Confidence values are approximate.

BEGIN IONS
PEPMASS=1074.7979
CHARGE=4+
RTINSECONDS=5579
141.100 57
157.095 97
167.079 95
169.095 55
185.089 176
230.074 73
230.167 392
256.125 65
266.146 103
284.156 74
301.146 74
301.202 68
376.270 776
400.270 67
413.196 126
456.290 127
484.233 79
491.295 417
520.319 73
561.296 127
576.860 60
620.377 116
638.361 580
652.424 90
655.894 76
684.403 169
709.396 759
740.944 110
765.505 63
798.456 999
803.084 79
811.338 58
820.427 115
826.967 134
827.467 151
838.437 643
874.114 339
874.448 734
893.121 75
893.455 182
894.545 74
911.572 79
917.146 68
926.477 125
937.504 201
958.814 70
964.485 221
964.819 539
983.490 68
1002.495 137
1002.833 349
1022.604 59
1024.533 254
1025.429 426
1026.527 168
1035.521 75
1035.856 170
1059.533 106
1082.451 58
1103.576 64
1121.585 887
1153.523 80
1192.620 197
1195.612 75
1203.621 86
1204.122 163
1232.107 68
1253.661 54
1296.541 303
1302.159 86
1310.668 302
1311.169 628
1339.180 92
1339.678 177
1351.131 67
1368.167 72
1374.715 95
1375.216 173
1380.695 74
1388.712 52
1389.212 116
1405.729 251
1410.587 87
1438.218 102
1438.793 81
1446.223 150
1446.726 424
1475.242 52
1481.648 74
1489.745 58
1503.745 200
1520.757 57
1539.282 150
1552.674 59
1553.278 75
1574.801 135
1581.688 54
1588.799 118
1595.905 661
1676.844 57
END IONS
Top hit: (tmt)-AVIRLEQLSAGLDGPPRGC(cam)GEVN(deam)GVN(deam)GGVAPSVEAFDK(tmt) - likely; else (tmt)-AVIRLEQLSAGLDGPPR(cit)GC(cam)GEVNGVN(deam)GGVAPSVEAFDK(tmt) - long shot
Same sequence; the site is what is uncertain.
Peaks accounted for for the leading candidate: internal AP-CO = 141.10, internal GV = 157.10, internal PS-H2O = 167.08, internal AP = 169.10, internal PS = 185.09, internal N(deam)GG = 230.07, tag ion = 230.17, internal APS = 256.13, internal PSV-H2O = 266.15, internal PSV = 284.16, b1 = 301.20, y1 = 376.27, b2 = 400.27, internal PSVE = 413.20, b6^2 = 456.29, internal PSVEA = 484.23, y2 = 491.30, b7^2 = 520.32, y8^2 = 561.30, b8^2 = 576.86, b9^2 = 620.38, y3 = 638.36, b4-NH3 = 652.42, b10^2 = 655.89, b11^2 = 684.40, y4 = 709.40, b12^2 = 740.94, b5-NH3 = 765.51, b13^2 = 798.46, y5-H2O = 820.43, b14^2 = 826.97, b14^2 iso1 = 827.47, y5 = 838.44, b23^3 = 874.11, b23^3 iso1 = 874.45, b24^3 = 893.12, b24^3 iso1 = 893.46, b6-NH3 = 894.55, b6 = 911.57, y6 = 937.50, b26^3 = 964.49, b26^3 iso1 = 964.82, b27^3 = 983.49, b28^3 = 1002.50, b28^3 iso1 = 1002.83, b7-NH3 = 1022.60, y7 = 1024.53, b29^3 = 1035.52, b29^3 iso1 = 1035.86, y8-H2O = 1103.58, y8 = 1121.59, y9 = 1192.62, b21^2 = 1203.62, b21^2 iso1 = 1204.12, b23-NH3^2 = 1302.16, b23^2 = 1310.67, b23^2 iso1 = 1311.17, b24^2 = 1339.18, b24^2 iso1 = 1339.68, y25^2 = 1351.13, b25^2 = 1388.71, b25^2 iso1 = 1389.21, y12 = 1405.73, b26^2 = 1446.22, b26^2 iso1 = 1446.73, y13 = 1520.76, b13 = 1595.91, y15 = 1676.84

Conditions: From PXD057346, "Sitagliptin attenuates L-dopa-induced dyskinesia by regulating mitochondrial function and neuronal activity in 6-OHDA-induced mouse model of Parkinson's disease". The sample under study is from Mus musculus. Sample conditions: run type: fraction series; material: striatum; mixed conditions: vehicle + L-dopa and sitagliptin + L-dopa; fraction: fraction 01. Protease used: trypsin. Which instrument and fragmentation? Orbitrap Exploris 240 and HCD.